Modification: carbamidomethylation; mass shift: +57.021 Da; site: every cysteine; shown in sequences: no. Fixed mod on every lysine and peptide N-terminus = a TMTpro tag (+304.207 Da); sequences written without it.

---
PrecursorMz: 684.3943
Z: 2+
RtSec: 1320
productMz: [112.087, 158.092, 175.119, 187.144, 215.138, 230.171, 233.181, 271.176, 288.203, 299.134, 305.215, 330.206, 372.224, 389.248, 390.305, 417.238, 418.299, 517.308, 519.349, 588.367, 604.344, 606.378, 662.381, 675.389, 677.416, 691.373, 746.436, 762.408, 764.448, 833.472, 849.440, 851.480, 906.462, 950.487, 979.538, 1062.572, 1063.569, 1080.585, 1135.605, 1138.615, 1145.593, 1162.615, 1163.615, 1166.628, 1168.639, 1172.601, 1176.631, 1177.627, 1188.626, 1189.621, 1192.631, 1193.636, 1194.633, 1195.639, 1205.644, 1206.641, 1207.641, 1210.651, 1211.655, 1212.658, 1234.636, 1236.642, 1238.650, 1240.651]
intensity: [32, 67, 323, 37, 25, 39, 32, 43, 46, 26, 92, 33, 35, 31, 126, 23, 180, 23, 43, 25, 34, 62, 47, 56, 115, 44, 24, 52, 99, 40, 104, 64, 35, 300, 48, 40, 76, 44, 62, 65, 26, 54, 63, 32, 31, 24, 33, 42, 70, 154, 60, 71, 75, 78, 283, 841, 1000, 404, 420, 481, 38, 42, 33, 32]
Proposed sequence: ITSASSQTLR
Match confidence: near certain
Backbone bonds with an ion: 9 of 9 | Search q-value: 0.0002 | Source protein: Mitochondrial tRNA methylthiotransferase CDK5RAP1 (CDK5RAP1, Q96SZ6) | Protein positions: 576-585 | Residues whose order the peaks leave open: none
Assigned peaks: y1 = 175.119, y2 = 288.203, y3 = 389.248, y4 = 517.308, y5 = 604.344, y6 = 691.373, y7 = 762.408, y8 = 849.440, y9 = 950.487, b1 = 418.299, b2 = 519.349, b3 = 606.378, b4 = 677.416, b5 = 764.448, b6 = 851.480, b7 = 979.538, b8 = 1080.585, y1-NH3 = 158.092, y2-NH3 = 271.176, y3-NH3 = 372.224, b3-H2O = 588.367, b5-H2O = 746.436, b6-H2O = 833.472, b8-H2O = 1062.572, b8-NH3 = 1063.569, b9-NH3 = 1176.631, a1 = 390.305, precursor-H2O(2+) = 675.389, Imm-R-NH3 = 112.087, cleaved tag = 305.215, b9-NH3 13C = 1177.627

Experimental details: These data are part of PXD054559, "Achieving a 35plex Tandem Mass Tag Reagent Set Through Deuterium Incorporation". The sample originates from Homo sapiens. The sample: material: cells. The protein sample was treated with trypsin for digestion. Fragmentation by HCD.